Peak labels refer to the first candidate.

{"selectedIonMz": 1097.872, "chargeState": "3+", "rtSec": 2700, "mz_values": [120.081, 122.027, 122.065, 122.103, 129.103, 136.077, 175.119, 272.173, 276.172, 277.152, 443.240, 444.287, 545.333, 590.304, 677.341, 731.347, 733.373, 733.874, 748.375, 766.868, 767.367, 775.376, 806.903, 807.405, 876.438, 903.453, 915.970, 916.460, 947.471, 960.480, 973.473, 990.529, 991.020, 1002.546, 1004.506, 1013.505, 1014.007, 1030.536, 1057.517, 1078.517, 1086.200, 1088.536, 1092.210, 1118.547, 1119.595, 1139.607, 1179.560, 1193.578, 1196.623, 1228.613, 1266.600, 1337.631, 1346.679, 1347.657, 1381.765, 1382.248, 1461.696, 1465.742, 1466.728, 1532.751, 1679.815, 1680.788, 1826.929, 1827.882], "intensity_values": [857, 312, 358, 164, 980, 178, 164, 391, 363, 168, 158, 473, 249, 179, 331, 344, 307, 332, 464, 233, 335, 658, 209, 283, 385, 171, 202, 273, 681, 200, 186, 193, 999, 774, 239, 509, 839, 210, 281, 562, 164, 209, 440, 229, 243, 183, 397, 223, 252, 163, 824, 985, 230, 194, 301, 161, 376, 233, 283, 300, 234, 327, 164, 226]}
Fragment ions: 120.081 -> Imm-F, 175.119 -> y1, 272.173 -> y2, 276.172 -> internal FK, 443.240 -> y4, 590.304 -> y5, 677.341 -> y6, 731.347 -> b13++, 733.373 -> y14++, 733.874 -> y14++ 13C, 748.375 -> y7, 766.868 -> b14++, 767.367 -> b14++ 13C, 806.903 -> y15++, 807.405 -> y15++ 13C, 876.438 -> y8, 915.970 -> y17++, 947.471 -> y9, 973.473 -> y18++, 1004.506 -> b18-H2O++, 1013.505 -> b18++, 1014.007 -> b18++ 13C, 1078.517 -> y10, 1092.210 -> precursor-NH3+++, 1118.547 -> b10, 1179.560 -> y11, 1266.600 -> y12, 1337.631 -> y13, 1346.679 -> b12, 1461.696 -> b13, 1465.742 -> y14, 1532.751 -> b14, 1679.815 -> b15
Sequences that fit:
* GIFAIRDESELDDAFFKASTMAQASFGNPR	99%
Formula: C145H219N39O47S; Backbone bonds with an ion: 18 of 29; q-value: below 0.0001; From protein: Pyruvate carboxylase (DVU_1834, Q72B06); Position in protein: 169-198
Further peaks fit a co-eluting peptide: YIIFEDFAGHPEPFLFPR (2+), giving 1002.546 -> y8, 1139.607 -> y9, 1193.578 -> b10, 1196.623 -> y10

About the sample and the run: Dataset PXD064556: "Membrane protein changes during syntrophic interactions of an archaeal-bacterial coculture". The study's record names Nitratidesulfovibrio vulgaris str. Hildenborough and Methanococcus maripaludis S2. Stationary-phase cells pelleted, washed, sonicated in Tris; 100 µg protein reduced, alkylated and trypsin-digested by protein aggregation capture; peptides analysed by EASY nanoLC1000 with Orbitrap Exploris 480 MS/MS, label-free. Experimental condition: material: whole cells; medium: CCMA medium, anaerobic, 37 °C; time: stationary phase. The protein sample was treated with trypsin for digestion. Instrument = Orbitrap Exploris 480; fragmentation = HCD.